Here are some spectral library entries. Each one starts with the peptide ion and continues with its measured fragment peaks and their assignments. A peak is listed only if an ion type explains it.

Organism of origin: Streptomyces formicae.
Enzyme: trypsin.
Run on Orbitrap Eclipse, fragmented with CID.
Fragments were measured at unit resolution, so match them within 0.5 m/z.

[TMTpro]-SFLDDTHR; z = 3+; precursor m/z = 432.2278
<peaks>
175.04 <22> y1
264.68 <12> y4²⁺
322.13 <19> y5²⁺
392.21 <20> b1
396.21 <10> y3-NH3
413.27 <21> y3
426.46 <60> precursor-H2O³⁺
528.26 <24> y4
539.35 <100> b2
540.37 <35> b2 M+1
643.32 <54> y5
644.30 <28> y5 M+1
652.41 <19> b3
</peaks>
Assignment confidence: 99%

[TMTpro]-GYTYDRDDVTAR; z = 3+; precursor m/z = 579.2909
<peaks>
175.05 <6> y1
347.10 <5> y3
408.14 <8> y7-NH3²⁺ or y7-H2O²⁺
416.68 <73> y7²⁺
446.28 <61> y4
447.28 <6> y4 M+1
525.17 <5> b2
530.82 <7> b6²⁺
561.25 <14> y5
573.31 <20> precursor-H2O³⁺
588.36 <11> b7²⁺
597.39 <5> y10-H2O²⁺
608.39 <3> b3-H2O
626.30 <11> b3
645.79 <100> b8²⁺
658.32 <6> y6-H2O
676.33 <12> y6
695.32 <14> b9²⁺
736.90 <9> b10-H2O²⁺
745.89 <22> b10²⁺
781.38 <36> b11²⁺
904.41 <37> b5
905.36 <9> b5 M+1
1093.47 <4> y9-NH3
</peaks>
Assignment confidence: 99%

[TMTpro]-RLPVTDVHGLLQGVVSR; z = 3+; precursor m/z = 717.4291
<peaks>
493.81 <100> b6²⁺
517.28 <20> y5
533.23 <29> y10²⁺
543.32 <19> b7²⁺
564.32 <18> y16³⁺ or b13³⁺
582.87 <55> y11²⁺
611.83 <59> b8²⁺
640.34 <45> y12²⁺ or b9²⁺
645.37 <43> y6
691.03 <52> y13²⁺
696.89 <54> b10²⁺
753.95 <23> b11²⁺
758.42 <43> y7
817.38 <18> b12²⁺
871.47 <23> y8 or b5
895.47 <17> b14²⁺
928.53 <98> y9
929.56 <29> y9 M+1
986.63 <91> b6
987.58 <25> b6 M+1
1065.57 <21> y10
1085.66 <24> b7
1164.68 <50> y11
1165.71 <16> y11 M+1
</peaks>
Assignment confidence: 99%

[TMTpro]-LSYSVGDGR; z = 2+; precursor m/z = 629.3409
<peaks>
232.11 <35> y2
418.23 <13> b1
573.33 <3> y6-NH3
590.30 <3> y6
620.30 <22> precursor-H2O²⁺
753.29 <4> y7
755.42 <5> b4
840.38 <11> y8
854.39 <6> b5
911.49 <3> b6
1026.52 <100> b7
1027.34 <4> b7 M+1
1083.64 <3> b8
</peaks>
Assignment confidence: 99%